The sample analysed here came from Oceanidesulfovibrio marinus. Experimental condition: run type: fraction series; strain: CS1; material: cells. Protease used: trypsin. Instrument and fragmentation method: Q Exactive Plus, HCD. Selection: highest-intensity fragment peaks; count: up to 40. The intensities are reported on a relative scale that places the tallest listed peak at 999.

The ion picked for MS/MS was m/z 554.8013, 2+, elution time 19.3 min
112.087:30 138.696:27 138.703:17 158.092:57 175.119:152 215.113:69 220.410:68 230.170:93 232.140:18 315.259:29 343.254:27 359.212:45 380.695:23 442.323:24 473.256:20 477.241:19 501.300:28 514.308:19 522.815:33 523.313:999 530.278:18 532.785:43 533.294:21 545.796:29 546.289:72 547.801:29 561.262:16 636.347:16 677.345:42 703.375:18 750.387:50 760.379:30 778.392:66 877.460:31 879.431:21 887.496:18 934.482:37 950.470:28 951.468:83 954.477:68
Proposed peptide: (tmt)-ENGFTVGR (prob. 0.99)
PTMs: a TMT 6/10/11-plex tag on the N-terminus | Molecular formula: C45[13C]4H78N13[15N]O15 | Error: +0.4 ppm | Explained intensity: 35% | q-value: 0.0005 | Protein: ACT domain-containing protein (DQK91_07130, A0A6P1ZK42) | Organism: Oceanidesulfovibrio marinus | Neutral mass: 1107.588 Da | Order not shown by the fragments: none
Matched peaks:
ion	m/z
imm. R-17	112.087
y1-17	158.092
y1	175.119
y2-17	215.113
tag ion	230.170
y2	232.140
b1	359.212
b2	473.256
b3	530.278
precursor-18(2+)	545.796
precursor-17(2+)	546.289
y6	636.347
b4	677.345
y7	750.387
b5-18	760.379
b5	778.392
b6	877.460
b7	934.482